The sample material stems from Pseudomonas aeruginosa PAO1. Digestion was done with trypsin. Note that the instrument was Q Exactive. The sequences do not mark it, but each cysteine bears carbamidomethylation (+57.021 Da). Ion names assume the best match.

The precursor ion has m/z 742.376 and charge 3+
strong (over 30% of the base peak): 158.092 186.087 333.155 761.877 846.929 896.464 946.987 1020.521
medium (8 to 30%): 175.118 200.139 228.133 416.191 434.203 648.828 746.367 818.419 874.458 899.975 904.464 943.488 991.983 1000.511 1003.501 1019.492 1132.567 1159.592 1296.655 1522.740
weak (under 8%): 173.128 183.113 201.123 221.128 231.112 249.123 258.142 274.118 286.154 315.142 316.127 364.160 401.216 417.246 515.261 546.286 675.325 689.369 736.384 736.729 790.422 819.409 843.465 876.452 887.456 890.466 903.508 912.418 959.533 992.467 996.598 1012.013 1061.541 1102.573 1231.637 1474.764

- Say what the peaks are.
  175.118: y1 +R, 417.246: y3 +LE, 546.286: y4 +E, 675.325: y5 +E, 746.367: y6 +A, 874.458: y7 +K, 1003.501: y8 +E, 1102.573: y9 +V, 1159.592: y10 +G, 1296.655: y11 +H, 648.828: y11(2+), 1522.740: y13 +PE, 761.877: y13(2+), 818.419: y14(2+) +L, 846.929: y15(2+) +G, 896.464: y16(2+) +V, 946.987: y17(2+) +T, 1020.521: y18(2+) +F, 186.087: b2 +NA, 333.155: b3 +F, 434.203: b4 +T, 286.154: y2-H2O, 887.456: y16-H2O(2+), 1012.013: y18-NH3(2+), 315.142: b3-H2O, 316.127: b3-NH3, 416.191: b4-H2O, 515.261: b5-H2O, 158.092: a2, 173.128: TV-CO internal, 183.113: TV-H2O internal, 200.139: KA internal, 201.123: TV internal, 221.128: FT-CO internal, 231.112: FT-H2O internal, 249.123: FT internal, 258.142: EK internal, 364.160: PEH internal

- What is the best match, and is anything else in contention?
  NAFTVGLPEHGVEKAEELER
Probability: 0.99
Another precursor seems to contribute: NLNSPNLDKVIDNTGTWGIR, 3+, precursor 743.05. Ions: 228.133: b2, 689.369: y6, 790.422: y7, 904.464: y8, 1019.492: y9, 1132.567: y10, 1231.637: y11, 1474.764: y13